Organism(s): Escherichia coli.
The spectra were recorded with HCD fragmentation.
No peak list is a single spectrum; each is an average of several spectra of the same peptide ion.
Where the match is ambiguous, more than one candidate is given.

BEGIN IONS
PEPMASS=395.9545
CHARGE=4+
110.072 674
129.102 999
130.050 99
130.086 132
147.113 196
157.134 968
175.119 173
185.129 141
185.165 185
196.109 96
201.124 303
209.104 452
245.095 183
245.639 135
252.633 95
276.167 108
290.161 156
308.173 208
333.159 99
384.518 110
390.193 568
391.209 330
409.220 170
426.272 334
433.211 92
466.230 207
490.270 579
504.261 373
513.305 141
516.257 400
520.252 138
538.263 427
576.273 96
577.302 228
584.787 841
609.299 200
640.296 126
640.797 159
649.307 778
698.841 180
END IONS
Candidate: AIVEHNREQPMTR
Posterior probability: 0.99
PTMs: none
Elemental formula: C65H109N23O21S
Explained intensity: 50%
Matched peaks: {"157.134": "a2", "584.787": "y9^2", "649.307": "y10^2", "110.072": "Imm-H", "390.193": "y9^3", "516.257": "y8^2", "504.261": "y4", "466.230": "y11^3", "698.841": "y11^2", "175.119": "y1", "640.797": "y10-NH3^2", "185.129": "b2", "640.296": "y10-H2O^2", "276.167": "y2", "576.273": "y9-NH3^2", "252.633": "y4^2", "433.211": "y10^3"}